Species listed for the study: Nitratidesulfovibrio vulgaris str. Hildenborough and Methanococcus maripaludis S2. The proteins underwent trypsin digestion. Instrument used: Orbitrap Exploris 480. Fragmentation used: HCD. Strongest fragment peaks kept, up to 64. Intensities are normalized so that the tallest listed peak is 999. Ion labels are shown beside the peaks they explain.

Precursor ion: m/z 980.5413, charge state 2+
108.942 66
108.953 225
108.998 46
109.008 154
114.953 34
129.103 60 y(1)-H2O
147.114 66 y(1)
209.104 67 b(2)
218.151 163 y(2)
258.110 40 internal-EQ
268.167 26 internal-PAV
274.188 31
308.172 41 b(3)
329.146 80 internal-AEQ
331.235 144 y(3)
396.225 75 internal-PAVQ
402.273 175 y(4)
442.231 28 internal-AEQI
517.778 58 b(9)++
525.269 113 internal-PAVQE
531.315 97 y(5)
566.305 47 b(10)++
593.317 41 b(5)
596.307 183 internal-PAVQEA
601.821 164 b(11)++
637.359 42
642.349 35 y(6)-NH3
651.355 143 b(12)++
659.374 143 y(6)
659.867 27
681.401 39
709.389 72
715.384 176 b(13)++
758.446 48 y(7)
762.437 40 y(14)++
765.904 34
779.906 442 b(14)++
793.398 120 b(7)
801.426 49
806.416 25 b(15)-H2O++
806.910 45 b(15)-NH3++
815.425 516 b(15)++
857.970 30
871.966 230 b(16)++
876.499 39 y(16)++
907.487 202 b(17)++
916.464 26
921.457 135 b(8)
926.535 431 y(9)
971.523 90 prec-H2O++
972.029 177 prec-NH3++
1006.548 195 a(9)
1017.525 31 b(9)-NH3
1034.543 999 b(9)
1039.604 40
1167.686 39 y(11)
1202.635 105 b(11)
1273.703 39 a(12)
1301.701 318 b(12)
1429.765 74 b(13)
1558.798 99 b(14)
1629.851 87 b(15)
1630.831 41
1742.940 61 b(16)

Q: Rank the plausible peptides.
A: AHVERAEQIPAVQEALAK
Match probability: 0.99

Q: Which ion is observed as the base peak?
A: At m/z 1034.543: b(9), corresponding to the first 9 residues (AHVERAEQI), charge 1+.

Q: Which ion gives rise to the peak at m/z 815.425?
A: The signal at m/z 815.425 corresponds to b(15)++, namely the first 15 residues (AHVERAEQIPAVQEA), charge 2+.

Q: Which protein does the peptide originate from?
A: Phosphoenolpyruvate synthase (DVU_1833, Q72B07, Nitratidesulfovibrio vulgaris), residues 777 to 794.

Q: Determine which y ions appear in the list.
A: y1, y2, y3, y4, y5, y6, y7, y9, y11, y14 and y16.